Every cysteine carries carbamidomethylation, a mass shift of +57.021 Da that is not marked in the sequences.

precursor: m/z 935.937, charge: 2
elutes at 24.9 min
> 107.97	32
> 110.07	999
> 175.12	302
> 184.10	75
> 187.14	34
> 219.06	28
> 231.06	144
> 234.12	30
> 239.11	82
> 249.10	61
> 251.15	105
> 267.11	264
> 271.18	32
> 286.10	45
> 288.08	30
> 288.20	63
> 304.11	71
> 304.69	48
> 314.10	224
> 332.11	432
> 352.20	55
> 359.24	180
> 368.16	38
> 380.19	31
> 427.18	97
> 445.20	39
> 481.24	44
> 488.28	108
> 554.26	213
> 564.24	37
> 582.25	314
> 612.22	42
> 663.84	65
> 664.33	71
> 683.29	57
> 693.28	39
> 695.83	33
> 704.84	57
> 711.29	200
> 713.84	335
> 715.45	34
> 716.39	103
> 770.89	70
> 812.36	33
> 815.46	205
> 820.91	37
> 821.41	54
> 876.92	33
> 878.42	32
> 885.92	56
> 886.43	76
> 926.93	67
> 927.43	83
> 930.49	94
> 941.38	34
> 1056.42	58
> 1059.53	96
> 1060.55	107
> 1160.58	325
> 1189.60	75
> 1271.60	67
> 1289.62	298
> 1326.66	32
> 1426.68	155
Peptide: DDTLHETEDVK[Succinyl]EAIR, probability 99%
Calculated mass: 1869.8592 Da
Intensity explained: 87%
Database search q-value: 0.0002
Protein: Cytochrome b-c1 complex subunit 7 (Uqcrb, Q9D855)
Observed mass: 1869.859 Da
Fragment ions: 110.07 -> H immonium, 332.11 -> b3, 713.84 -> y11++, 1160.58 -> y9, 582.25 -> b5, 175.12 -> y1, 1289.62 -> y10, 267.11 -> int. HE, 314.10 -> b3-H2O, 554.26 -> a5, 815.46 -> y6, 711.29 -> b6, 359.24 -> y3, 1426.68 -> y11, 231.06 -> b2, 488.28 -> y4, 1060.55 -> y8 13C, 251.15 -> int. LH, 716.39 -> y5, 427.18 -> b4-H2O, 1059.53 -> y8, 930.49 -> y7, 927.43 -> p-NH3++, 239.11 -> int. HE-CO, 304.11 -> a3, 1271.60 -> y10-H2O, 926.93 -> p-H2O++, 288.20 -> y2, 249.10 -> int. HE-H2O, 1056.42 -> b9, 704.84 -> y11-H2O++, 683.29 -> b11-H2O++, 352.20 -> int. TLH, 821.41 -> y13++ 13C, 481.24 -> int. TLHE, 693.28 -> b6-H2O, 445.20 -> b4, 368.16 -> int. HET, 564.24 -> b5-H2O, 820.91 -> y13++, 941.38 -> b8, 271.18 -> y2-NH3, 878.42 -> y14++, 380.19 -> int. LHE

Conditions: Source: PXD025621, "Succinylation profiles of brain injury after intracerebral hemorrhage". Taxonomy: Mus musculus. Conditions of this sample: strain: C57BL/6; material: brain tissue; treatment: sham (saline injection); time: 3 days after surgery; extract: succinyllysine-enriched peptides. Proteolytic enzyme: trypsin. The fragmentation method was HCD, and the measurements were made on Q Exactive HF.